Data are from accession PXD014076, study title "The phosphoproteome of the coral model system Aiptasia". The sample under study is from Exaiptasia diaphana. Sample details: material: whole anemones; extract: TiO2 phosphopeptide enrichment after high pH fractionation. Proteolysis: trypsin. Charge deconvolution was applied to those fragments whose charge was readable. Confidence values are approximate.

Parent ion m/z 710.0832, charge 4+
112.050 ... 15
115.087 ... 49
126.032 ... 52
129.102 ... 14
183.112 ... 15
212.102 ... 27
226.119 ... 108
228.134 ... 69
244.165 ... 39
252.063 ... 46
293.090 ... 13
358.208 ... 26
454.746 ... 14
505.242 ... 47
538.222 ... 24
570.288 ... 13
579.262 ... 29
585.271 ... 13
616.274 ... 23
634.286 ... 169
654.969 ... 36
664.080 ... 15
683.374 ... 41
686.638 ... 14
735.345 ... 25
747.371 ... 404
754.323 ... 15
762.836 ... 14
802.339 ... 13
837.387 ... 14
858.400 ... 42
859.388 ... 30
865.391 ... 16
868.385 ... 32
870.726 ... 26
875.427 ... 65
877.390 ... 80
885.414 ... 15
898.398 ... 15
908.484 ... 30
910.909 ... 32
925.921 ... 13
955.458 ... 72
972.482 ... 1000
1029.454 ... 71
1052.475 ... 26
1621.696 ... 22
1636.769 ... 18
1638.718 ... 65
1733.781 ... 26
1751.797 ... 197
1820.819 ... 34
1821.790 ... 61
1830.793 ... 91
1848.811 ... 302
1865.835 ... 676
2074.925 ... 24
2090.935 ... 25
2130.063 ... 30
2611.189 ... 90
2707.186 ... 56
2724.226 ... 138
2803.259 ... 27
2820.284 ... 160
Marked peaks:
244.165,y2 +PK
358.208,y3 +N
505.242,y4 +M[Oxidation]
634.286,y5 +E
747.371,y6 +L
875.427,y7 +Q
972.482,y8 +P
870.726,y23³⁺
2724.226,y24 +N
228.134,b2 +IN
1029.454,b9
1636.769,b15
1751.797,b16 +D
1865.835,b17 +N
654.969,b18³⁺ +P
2090.935,b19 +Q
735.345,b20³⁺ +L
865.391,b23³⁺ +EM[Oxidation]N
129.102,y1-H2O
570.288,y5-CH4SO
616.274,y5-H2O
683.374,y6-CH4SO
858.400,y7-NH3
908.484,y8-CH4SO
955.458,y8-NH3
2707.186,y24-NH3
1733.781,b16-H2O
1848.811,b17-NH3
212.102,internal PN
226.119,internal PQ
538.222,internal PNPND
Plausible peptides: {"INNTDKNNN[Deamidated]GKPNPNDNPQLEM[Oxidation]NPK": "about even", "INN[Deamidated]TDKNNNGKPNPNDNPQLEM[Oxidation]NPK": "less likely", "INNTDKN[Deamidated]NNGKPNPNDNPQLEM[Oxidation]NPK": "less likely", "INNTDKNN[Deamidated]NGKPNPNDNPQLEM[Oxidation]NPK": "less likely"}
The doubt is over which residue is modified.